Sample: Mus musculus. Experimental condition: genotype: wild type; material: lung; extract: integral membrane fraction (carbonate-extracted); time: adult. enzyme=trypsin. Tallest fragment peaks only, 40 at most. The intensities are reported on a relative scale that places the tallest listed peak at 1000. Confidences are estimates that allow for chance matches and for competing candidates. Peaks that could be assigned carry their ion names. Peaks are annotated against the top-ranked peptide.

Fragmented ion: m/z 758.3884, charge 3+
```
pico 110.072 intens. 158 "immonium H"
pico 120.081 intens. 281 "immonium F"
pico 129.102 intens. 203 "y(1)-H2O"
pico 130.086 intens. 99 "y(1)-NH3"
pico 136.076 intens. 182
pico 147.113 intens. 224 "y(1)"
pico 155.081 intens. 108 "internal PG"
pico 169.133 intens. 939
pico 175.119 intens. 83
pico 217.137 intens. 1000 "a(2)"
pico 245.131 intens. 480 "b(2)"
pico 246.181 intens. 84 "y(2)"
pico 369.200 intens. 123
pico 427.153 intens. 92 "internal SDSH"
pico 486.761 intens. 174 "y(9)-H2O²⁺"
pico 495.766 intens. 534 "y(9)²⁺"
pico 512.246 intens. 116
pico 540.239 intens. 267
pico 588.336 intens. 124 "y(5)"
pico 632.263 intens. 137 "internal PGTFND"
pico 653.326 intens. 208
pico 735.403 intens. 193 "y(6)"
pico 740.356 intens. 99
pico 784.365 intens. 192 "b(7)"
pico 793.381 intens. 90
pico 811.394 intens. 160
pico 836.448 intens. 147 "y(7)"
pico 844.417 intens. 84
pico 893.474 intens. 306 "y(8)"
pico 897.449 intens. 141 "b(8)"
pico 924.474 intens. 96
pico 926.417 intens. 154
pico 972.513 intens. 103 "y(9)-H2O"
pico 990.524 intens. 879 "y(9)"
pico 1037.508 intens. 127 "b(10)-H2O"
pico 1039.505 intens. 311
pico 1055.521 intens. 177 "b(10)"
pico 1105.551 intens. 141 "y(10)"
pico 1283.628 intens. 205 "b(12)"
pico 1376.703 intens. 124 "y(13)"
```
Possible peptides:
#1 LMLSDSHISAIDPGTFNDLVK | 0.99
Chemical formula: C100H161N25O33S; Calculated monoisotopic mass: 2272.1409 Da; Error: +1.1 ppm; Intensity explained: 69%; Backbone bonds with an ion: 12 of 20; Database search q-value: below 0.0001; Protein: Platelet glycoprotein V (Gp5, Q9QZU3); Position in protein: 79-99; Species: Mus musculus; Measured neutral mass: 2272.143 Da; Residues the ladder does not order: L1-M2, L3-H7, S9-A10, N17-L19